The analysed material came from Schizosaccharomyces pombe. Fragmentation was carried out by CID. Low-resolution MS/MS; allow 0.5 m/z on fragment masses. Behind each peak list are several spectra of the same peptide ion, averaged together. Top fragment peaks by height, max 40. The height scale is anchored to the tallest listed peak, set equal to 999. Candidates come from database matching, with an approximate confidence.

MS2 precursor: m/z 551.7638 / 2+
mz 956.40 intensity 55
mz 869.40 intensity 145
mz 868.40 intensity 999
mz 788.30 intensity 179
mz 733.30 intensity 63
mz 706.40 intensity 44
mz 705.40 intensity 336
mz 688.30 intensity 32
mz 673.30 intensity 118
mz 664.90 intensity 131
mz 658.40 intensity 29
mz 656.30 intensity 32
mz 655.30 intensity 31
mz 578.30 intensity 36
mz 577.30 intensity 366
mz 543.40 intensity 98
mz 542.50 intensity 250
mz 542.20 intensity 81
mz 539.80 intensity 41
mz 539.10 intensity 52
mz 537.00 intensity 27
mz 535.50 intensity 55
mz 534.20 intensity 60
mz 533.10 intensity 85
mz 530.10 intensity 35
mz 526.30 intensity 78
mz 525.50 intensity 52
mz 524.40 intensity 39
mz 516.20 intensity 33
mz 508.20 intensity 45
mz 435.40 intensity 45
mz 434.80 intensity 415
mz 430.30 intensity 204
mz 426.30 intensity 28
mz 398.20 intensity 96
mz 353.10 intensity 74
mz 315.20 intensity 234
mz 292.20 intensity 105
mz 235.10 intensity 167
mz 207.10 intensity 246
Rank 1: SFYQFDPAK
Match probability: 0.99
Also possible: none
Mods: none
Calculated monoisotopic mass: 1101.5131 Da
Bond coverage: 6 of 8
Source protein: C-8 sterol isomerase erg2 (erg2, P87113)
Position in protein: 28-36
Organism: Schizosaccharomyces pombe
Peak annotations:
* 207.10 = a2
* 235.10 = b2
* 315.20 = y3
* 353.10 = y6++
* 398.20 = b3
* 430.30 = y4
* 434.80 = y7++
* 526.30 = b4
* 577.30 = y5
* 578.30 = y5 M+1
* 655.30 = b5-H2O
* 656.30 = b5-NH3
* 673.30 = b5
* 688.30 = y6-NH3
* 705.40 = y6
* 706.40 = y6 M+1
* 788.30 = b6
* 868.40 = y7
* 869.40 = y7 M+1
* 956.40 = b8